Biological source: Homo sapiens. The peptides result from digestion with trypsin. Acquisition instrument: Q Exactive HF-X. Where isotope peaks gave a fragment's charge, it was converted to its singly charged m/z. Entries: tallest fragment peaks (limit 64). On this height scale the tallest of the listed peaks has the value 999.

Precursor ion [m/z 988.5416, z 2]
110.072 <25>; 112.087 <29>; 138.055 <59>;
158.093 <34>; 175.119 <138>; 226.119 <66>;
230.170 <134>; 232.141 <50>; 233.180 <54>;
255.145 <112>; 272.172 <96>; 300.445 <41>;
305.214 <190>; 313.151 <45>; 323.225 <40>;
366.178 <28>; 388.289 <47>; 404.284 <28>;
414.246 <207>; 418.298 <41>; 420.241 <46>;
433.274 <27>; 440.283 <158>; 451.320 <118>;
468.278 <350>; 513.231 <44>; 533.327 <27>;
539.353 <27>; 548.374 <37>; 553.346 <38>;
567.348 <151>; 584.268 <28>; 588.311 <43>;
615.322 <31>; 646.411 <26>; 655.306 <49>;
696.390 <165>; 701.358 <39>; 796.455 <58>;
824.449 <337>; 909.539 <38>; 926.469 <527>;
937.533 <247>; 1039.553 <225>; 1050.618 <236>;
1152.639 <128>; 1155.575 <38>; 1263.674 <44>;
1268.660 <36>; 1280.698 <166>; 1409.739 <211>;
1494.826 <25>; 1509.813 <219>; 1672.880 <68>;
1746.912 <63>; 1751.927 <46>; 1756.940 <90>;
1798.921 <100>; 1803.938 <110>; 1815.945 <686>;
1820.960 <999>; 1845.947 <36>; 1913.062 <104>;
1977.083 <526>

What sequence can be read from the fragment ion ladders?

From precursor m/z 988.5416 and charge 2+, the neutral mass comes to 1975.069 Da.

Take water plus a proton (19.018) as the start and read the y series from the C-terminus:
y1 175.119: +156.101 = R
y2 272.172: +97.053 = P
y4 414.246: +142.074 = tentatively A + A
y(n) 701.358: +287.112 = a gap, perhaps T + W
y(n) 926.469: +225.111 = a gap, perhaps P + Q
y(n) 1039.553: +113.084 = L/I
y(n) 1152.639: +113.086 = L/I
y(n) 1280.698: +128.059 = Q
y(n) 1409.739: +129.041 = E
Final y -> MH+: 566.34 = a gap, perhaps V + Y, after taking off the terminal +304.21

The b ions, taken from the N-terminus, build up from a proton (1.007):
b1 468.278: +467.271 = Y with the terminal +304.21
b2 567.348: +99.070 = V
b3 696.390: +129.042 = E
b4 824.449: +128.059 = Q
b5 937.533: +113.084 = L/I
b6 1050.618: +113.085 = L/I

Reading, N- to C-terminus: (tmtpro)-YVEQLL[225.111 Da][287.112 Da][142.074 Da]PR (unresolved stretches are given as masses). L stands for leucine or isoleucine, which have the same mass.

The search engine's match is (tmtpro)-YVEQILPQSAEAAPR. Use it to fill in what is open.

- PQ: calculated 225.111, observed 225.111
- SAE: calculated 287.112, observed 287.112
- AA: calculated 142.074, observed 142.074
The peptide's calculated mass is 1975.070 Da.

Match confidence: near certain, 99%
Marked peaks: 112.09: R-NH3 immonium; 158.09: y1-NH3+; 175.12: y1+; 226.12: internal PQ; 255.15: y2-NH3+; 272.17: y2+; 305.21: intact tag; 313.15: internal PQS; 414.25: y4+; 440.28: a1+; 468.28: b1+; 513.23: internal PQSAE; 539.35: a2+; 567.35: b2+; 584.27: internal PQSAEA; 696.39: b3+; 701.36: y7+; 796.46: a4+; 824.45: b4+; 909.54: a5+; 926.47: y9+; 937.53: b5+; 1039.55: y10+; 1050.62: b6+; 1152.64: y11+; 1263.67: y12-NH3+; 1280.70: y12+; 1409.74: y13+